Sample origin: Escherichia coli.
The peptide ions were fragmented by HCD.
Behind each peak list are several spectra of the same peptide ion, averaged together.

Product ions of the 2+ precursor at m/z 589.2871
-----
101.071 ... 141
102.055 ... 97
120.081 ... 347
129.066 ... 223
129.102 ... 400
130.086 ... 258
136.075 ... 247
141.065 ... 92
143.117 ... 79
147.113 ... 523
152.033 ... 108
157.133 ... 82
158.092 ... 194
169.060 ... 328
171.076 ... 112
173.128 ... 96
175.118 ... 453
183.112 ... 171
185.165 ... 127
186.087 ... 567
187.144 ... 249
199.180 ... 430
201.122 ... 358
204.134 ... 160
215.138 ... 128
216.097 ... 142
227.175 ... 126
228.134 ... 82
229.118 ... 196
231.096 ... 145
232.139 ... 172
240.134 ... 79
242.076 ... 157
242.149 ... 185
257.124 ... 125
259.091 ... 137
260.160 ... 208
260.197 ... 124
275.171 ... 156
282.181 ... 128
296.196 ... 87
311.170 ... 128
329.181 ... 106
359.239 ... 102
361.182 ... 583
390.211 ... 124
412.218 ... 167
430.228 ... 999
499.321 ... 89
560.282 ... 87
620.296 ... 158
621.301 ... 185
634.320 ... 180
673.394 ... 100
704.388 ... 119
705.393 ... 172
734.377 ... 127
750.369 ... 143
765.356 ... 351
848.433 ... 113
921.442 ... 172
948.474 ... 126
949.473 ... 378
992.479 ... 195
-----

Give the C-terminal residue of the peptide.
That is lysine (K).

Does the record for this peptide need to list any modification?
Yes, specifically dioxidation on P11.

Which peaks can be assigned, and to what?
[(147.113, "y1"), (430.228, "y4"), (634.320, "y6"), (765.356, "y7"), (921.442, "y9"), (992.479, "y10"), (186.087, "b2"), (257.124, "b3"), (129.102, "y1-H2O"), (130.086, "y1-NH3"), (412.218, "y4-H2O"), (169.060, "b2-NH3"), (158.092, "a2"), (228.134, "AGV internal"), (101.071, "immonium Q"), (120.081, "immonium F")]

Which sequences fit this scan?
GQAGVMGFPGP[Dioxidation]K
Match confidence: very high

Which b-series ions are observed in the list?
b2 and b3.